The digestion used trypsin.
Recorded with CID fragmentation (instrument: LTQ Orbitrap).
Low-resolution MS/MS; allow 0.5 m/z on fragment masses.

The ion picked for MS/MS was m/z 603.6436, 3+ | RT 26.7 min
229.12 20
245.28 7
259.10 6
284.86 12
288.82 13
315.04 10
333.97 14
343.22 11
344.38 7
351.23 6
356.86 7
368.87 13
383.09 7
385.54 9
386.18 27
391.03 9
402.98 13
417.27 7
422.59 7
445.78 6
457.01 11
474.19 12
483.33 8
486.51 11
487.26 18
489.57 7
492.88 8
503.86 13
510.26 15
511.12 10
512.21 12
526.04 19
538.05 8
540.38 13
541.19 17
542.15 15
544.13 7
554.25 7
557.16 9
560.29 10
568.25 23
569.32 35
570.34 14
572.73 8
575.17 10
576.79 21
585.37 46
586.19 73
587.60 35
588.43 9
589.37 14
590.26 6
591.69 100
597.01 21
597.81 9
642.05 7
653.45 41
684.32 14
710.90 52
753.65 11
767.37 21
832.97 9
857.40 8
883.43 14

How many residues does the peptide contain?
Peptide length = 17 residues.

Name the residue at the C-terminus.
Arginine (R).

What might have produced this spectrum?
QM(ox)LDLGGLGHSASLHTR, 0.99

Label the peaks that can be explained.
y6 684.32, y9++ 483.33, y11++ 568.25, y12++ 597.01, y13++ 653.45, y14++ 710.90, y8-H2O++ 445.78, b4-NH3 487.26, b11-H2O++ 554.25, y15+++ or b15+++ 512.21, y15++ or b15++ 767.37

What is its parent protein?
Aldehyde-alcohol dehydrogenase (C8U37_1337, A0A2T5I843), residues 372 to 388.